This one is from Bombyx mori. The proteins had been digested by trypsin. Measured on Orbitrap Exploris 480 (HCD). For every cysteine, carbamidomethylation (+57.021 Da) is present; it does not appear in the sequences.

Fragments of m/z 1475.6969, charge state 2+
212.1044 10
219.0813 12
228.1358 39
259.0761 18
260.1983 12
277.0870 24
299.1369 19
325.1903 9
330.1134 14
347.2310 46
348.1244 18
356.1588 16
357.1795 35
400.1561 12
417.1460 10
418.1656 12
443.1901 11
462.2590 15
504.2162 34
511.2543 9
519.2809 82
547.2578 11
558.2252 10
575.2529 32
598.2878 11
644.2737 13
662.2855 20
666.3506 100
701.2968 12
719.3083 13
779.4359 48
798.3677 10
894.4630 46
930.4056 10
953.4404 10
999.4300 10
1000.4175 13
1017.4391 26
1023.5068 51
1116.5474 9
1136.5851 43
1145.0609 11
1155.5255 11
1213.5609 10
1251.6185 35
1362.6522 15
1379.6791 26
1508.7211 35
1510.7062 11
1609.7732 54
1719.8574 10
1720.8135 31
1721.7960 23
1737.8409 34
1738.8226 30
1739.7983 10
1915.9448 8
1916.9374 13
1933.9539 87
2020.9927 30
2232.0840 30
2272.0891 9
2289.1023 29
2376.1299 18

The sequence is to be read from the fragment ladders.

A neutral mass of 2949.379 Da follows from the precursor at m/z 1475.6969 with charge 2+.

Beginning at water plus a proton (19.018), read the y ions from the C-terminus:
y2 260.1983: +241.1805 = tentatively K + L/I, order unknown
y3 347.2310: +87.0327 = S
y4 462.2590: +115.0280 = D
y5 519.2809: +57.0219 = G
y6 666.3506: +147.0697 = F
y7 779.4359: +113.0853 = L/I
y8 894.4630: +115.0271 = D
y9 1023.5068: +129.0438 = E
y10 1136.5851: +113.0783 = L/I
y11 1251.6185: +115.0334 = D
y12 1379.6791: +128.0606 = Q
y13 1508.7211: +129.0420 = E
y14 1609.7732: +101.0521 = T
y15 1737.8409: +128.0677 = Q
y17 1933.9539: +196.1130 = tentatively P + V, order unknown
y18 2020.9927: +87.0388 = S
y20 2232.0840: +211.0913 = tentatively N + P, order unknown
y21 2289.1023: +57.0183 = G
y22 2376.1299: +87.0276 = S
From the final y ion to the whole peptide (MH+): 574.26 = a gap that this step does not resolve

The b series is read from the N-terminus and starts from a proton (1.007):
b2 228.1358: +227.1285 = tentatively A + R, or L/I + N, or Q + V, order unknown
b3 357.1795: +129.0437 = E
b4 504.2162: +147.0367 = M(+15.99)
b5 575.2529: +71.0367 = A
b6 662.2855: +87.0326 = S
b7 719.3083: +57.0228 = G
b9 930.4056: +211.0973 = tentatively N + P, order unknown
b10 1017.4391: +87.0335 = S
b12 1213.5609: +196.1218 = tentatively P + V, order unknown

These singly charged ions give only part of the sequence: <gap 227.1285>EM[+15.9949]ASG<gap 211.0973>S<gap 196.1218>QTEQDLEDLFGDS<gap 241.1805>. Read L as L or I.

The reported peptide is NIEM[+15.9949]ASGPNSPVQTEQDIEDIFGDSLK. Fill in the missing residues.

227.1285: NI, 227.127 by calculation
211.0973: PN, 211.096 by calculation
196.1218: PV, 196.121 by calculation
241.1805: LK, 241.179 by calculation
Its calculated mass is 2949.355 Da, and the precursor gives 2949.379.

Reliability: 99%
Peak identities: int. PN (212.1044) | int. M[+15.9949]A (219.0813) | b(2) (228.1358) | int. EM[+15.9949]-H2O (259.0761) | y(2) (260.1983) | int. EM[+15.9949] (277.0870) | int. PNS (299.1369) | int. PVQ (325.1903) | int. EM[+15.9949]A-H2O (330.1134) | y(3) (347.2310) | int. EM[+15.9949]A (348.1244) | int. SGPN (356.1588) | b(3) (357.1795) | y(4) (462.2590) | b(4) (504.2162) | b(5)-CH4SO (511.2543) | y(5) (519.2809) | a(5) (547.2578) | b(5)-NH3 (558.2252) | b(5) (575.2529) | b(6)-CH4SO (598.2878) | b(6)-H2O (644.2737) | b(6) (662.2855) | y(6) (666.3506) | b(7)-H2O (701.2968) | b(7) (719.3083) | y(7) (779.4359) | y(8) (894.4630) | b(9) (930.4056) | b(10)-CH4SO (953.4404) | b(10)-H2O (999.4300) | b(10)-NH3 (1000.4175) | b(10) (1017.4391) | y(9) (1023.5068) | y(20)++ (1116.5474) | y(10) (1136.5851) | y(21)++ (1145.0609) | b(12) (1213.5609) | y(11) (1251.6185) | y(12)-NH3 (1362.6522) | y(12) (1379.6791) | y(13) (1508.7211) | y(14) (1609.7732) | y(15)-NH3 (1720.8135) | y(15) (1737.8409) | y(17)-H2O (1915.9448) | y(17)-NH3 (1916.9374) | y(17) (1933.9539) | y(18) (2020.9927) | y(20) (2232.0840) | y(21)-NH3 (2272.0891) | y(21) (2289.1023) | y(22) (2376.1299)